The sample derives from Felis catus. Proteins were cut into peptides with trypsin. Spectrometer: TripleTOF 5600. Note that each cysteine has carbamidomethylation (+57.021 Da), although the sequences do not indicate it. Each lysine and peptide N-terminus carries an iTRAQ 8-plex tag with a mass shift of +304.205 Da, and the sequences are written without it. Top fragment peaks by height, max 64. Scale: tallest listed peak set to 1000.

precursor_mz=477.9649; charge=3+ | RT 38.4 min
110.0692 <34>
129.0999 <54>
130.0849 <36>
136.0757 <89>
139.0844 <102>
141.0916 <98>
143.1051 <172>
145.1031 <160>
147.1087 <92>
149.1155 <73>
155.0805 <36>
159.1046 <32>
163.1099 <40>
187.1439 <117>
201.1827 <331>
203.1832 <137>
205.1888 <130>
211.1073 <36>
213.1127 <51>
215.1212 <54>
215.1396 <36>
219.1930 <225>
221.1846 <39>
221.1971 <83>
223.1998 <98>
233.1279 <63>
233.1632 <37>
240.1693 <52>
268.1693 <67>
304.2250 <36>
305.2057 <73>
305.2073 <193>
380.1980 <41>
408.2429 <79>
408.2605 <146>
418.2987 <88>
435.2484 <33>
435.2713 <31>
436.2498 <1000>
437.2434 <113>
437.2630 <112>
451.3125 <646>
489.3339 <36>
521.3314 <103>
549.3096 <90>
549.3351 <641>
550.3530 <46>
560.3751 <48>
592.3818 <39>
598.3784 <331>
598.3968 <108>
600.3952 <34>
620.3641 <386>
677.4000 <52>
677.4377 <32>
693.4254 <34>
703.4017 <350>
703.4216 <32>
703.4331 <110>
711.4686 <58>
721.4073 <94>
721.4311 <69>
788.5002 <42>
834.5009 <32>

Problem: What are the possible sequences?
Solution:
  MLATLFK [0.99]

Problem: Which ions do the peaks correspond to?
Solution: 187.1439 internal-TL-CO | 215.1396 internal-TL | 408.2605 a1 | 436.2498 b1 | 451.3125 y1 | 521.3314 a2 | 549.3351 b2 | 592.3818 a3 | 598.3784 y2 | 620.3641 b3 | 693.4254 a4 | 703.4017 b4-H2O | 711.4686 y3 | 721.4311 b4 | 834.5009 b5